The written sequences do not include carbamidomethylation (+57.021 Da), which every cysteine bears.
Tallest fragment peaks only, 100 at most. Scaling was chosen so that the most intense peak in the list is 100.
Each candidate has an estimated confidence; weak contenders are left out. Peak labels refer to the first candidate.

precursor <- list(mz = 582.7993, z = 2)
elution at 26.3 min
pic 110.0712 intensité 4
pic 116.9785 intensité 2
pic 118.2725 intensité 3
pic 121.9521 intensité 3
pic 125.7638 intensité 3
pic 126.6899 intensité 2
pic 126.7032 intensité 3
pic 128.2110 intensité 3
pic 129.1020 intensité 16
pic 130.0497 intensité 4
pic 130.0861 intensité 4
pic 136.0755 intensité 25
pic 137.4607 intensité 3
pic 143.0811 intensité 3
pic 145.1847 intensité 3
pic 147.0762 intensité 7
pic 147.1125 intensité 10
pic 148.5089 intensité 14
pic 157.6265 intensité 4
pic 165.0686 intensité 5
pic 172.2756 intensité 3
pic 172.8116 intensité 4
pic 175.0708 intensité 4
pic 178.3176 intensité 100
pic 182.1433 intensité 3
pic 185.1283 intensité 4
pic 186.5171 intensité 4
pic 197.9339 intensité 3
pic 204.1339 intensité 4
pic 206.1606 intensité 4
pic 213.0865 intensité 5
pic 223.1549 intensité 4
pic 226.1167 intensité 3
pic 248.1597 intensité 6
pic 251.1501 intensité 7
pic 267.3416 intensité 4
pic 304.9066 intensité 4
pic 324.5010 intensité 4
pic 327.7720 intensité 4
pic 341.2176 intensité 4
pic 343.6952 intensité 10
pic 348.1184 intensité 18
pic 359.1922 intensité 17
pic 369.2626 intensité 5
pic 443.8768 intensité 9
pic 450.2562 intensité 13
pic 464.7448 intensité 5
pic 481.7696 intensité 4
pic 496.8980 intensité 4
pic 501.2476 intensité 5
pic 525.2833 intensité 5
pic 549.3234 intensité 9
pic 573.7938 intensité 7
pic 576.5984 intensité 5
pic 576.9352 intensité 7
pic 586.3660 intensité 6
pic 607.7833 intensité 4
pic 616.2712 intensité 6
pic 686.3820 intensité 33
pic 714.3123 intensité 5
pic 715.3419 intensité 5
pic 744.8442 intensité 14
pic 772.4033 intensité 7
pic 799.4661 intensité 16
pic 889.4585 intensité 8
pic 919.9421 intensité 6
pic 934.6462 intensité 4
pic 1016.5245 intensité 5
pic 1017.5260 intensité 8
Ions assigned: 147.11 y1 +K | 248.16 y2 +T | 450.26 y4 +TT | 549.32 y5 +V | 686.38 y6 +H | 343.70 y6(2+) | 799.47 y7 +I | 481.77 y8(2+) +Y | 525.28 y9(2+) +S | 616.27 b5 | 715.34 b6 +V | 129.10 y1-H2O | 130.09 y1-NH3 | 348.12 b3-H2O | 175.07 a2 | 573.79 precursor-H2O(2+) | 501.25 int SYIH | 110.07 imm H | 136.08 imm Y
Sequences that fit:
* DSYIHVTTTK	99%
Mods: none; Chemical formula: C51H81N13O18; Backbone bonds with an ion: 8 of 9; Measured neutral mass: 1163.584 Da

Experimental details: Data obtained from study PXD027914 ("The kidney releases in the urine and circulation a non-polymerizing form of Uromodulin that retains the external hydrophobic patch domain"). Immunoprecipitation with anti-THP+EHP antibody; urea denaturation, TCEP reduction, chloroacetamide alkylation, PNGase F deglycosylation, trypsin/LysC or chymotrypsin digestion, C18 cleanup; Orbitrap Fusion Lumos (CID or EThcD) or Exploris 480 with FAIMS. The digestion used trypsin. Fragmentation was done with HCD.